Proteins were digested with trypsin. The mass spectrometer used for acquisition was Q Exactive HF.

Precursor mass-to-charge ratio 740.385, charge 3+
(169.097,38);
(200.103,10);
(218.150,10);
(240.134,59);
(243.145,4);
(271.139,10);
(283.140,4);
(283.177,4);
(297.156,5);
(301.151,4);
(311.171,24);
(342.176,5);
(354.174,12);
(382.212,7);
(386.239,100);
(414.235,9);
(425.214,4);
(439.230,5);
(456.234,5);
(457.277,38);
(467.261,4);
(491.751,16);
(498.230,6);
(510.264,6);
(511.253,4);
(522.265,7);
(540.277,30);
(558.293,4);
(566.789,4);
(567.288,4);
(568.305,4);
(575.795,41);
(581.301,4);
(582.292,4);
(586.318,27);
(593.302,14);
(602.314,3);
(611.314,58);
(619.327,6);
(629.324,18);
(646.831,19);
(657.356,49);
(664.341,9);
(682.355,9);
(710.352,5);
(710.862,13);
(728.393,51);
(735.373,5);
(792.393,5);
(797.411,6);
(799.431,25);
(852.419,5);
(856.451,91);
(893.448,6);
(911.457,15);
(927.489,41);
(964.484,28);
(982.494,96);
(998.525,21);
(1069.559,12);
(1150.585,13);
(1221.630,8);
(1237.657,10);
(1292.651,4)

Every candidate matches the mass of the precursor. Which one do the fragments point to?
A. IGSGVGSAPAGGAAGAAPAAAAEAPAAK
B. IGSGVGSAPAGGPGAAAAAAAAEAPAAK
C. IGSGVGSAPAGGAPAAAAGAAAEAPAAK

IGSGVGSAPAGGAPAAAAGAAAEAPAAK, option C. Ion matches (b and y): 15 for A, 12 for B and 22 for C.

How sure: confident, 99%
Peak assignments: 169.097 internal-AP, 200.103 internal-AAG, 218.150 y2, 240.134 b3-H2O, 271.139 internal-AAAG, 283.140 internal-PAGG, 297.156 b4-H2O, 301.151 internal-GSGV, 311.171 internal-APAA, 354.174 internal-PAGGA, 386.239 y4, 414.235 b5, 439.230 internal-PAAAAG, 457.277 y5, 540.277 b7-H2O, 558.293 b7, 568.305 y6-H2O, 586.318 y6, 611.314 b8-H2O, 619.327 y15²⁺, 629.324 b8, 657.356 y7, 728.393 y8, 797.411 b10, 799.431 y9, 856.451 y10, 893.448 b12-H2O, 911.457 b12, 927.489 y11, 964.484 b13-H2O, 982.494 b13, 998.525 y12, 1069.559 y13, 1150.585 b15, 1221.630 b16, 1237.657 y15, 1292.651 b17